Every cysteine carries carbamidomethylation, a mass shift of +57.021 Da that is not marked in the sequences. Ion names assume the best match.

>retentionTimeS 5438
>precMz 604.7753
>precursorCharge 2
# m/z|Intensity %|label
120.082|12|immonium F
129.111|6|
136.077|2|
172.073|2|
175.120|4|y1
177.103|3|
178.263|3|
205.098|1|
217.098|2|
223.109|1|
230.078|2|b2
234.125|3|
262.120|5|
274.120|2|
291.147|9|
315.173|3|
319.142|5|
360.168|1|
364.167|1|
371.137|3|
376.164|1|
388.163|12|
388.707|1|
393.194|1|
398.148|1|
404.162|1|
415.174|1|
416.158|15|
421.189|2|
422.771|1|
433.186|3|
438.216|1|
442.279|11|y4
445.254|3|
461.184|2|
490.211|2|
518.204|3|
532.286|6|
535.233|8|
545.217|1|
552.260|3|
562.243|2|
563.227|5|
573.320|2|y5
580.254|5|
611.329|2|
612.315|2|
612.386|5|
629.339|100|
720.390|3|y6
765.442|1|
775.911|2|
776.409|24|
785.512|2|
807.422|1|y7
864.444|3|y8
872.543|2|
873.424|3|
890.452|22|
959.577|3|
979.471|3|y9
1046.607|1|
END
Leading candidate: NDDGSFMPAVR (0.90)
Modifications: none
Monoisotopic mass: 1207.5292 Da
Bonds covered: 7 of 10
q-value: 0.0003
Source protein: Ferredoxin oxidase protein (RHE_PD00292, Q8KLH4)
Location: 357-367
Likely interfering peptide: GGGFNFPSGGGVR, 2+, precursor 604.80. Ions: b3 172.073, b4 319.142, b5 433.186, y5 445.254, y6 532.286, b6 580.254, y7 629.339, y8 776.409, y9 890.452

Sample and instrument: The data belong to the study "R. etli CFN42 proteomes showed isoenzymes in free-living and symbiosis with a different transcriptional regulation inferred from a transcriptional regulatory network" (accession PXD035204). Taxon: Rhizobium etli CFN 42. The peptides result from digestion with trypsin. Which instrument and fragmentation? LTQ and HCD.